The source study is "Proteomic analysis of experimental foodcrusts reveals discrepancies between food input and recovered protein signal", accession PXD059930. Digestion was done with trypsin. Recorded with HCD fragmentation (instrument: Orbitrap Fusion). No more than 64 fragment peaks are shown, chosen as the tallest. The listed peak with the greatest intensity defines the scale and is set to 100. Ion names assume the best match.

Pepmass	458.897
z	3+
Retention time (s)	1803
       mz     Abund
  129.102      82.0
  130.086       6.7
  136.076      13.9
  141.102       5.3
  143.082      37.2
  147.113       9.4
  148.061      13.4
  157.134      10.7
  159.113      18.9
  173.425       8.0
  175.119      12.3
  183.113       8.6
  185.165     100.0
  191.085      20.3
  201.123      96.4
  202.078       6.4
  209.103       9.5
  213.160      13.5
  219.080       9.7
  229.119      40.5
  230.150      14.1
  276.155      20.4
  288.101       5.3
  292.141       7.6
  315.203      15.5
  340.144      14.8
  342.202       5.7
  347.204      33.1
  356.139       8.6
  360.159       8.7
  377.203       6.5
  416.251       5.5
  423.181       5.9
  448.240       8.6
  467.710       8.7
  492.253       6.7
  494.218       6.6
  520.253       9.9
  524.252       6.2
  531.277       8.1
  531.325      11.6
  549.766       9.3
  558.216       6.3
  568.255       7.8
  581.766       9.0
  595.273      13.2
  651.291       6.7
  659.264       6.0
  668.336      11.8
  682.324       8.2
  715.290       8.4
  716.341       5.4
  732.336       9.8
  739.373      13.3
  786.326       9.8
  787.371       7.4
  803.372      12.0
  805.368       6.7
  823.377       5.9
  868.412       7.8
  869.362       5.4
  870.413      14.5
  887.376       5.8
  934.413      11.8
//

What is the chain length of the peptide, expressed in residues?
It has 12 residues.

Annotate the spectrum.
m/z 148.061: y1 +E
m/z 276.155: y2 +K
m/z 377.203: y3 +T
m/z 448.240: y4 +A
m/z 595.273: y5 +M[Oxidation]
m/z 732.336: y6 +H
m/z 803.372: y7 +A
m/z 934.413: y8 +M
m/z 467.710: y8^2+
m/z 524.252: y9^2+ +L
m/z 581.766: y10^2+ +D
m/z 213.160: b2 +VI
m/z 531.277: y5-64
m/z 668.336: y6-64
m/z 739.373: y7-64
m/z 870.413: y8-64
m/z 492.253: y9-64^2+
m/z 549.766: y10-64^2+
m/z 185.165: a2
m/z 340.144: int MAH
m/z 342.202: int IDL
m/z 356.139: int AHM[Oxidation]
m/z 360.159: int DLM

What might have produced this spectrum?
  VIDLMAHM[Oxidation]ATKE (98%)

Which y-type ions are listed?
y1, y2, y3, y4, y5, y6, y7, y8, y9 and y10.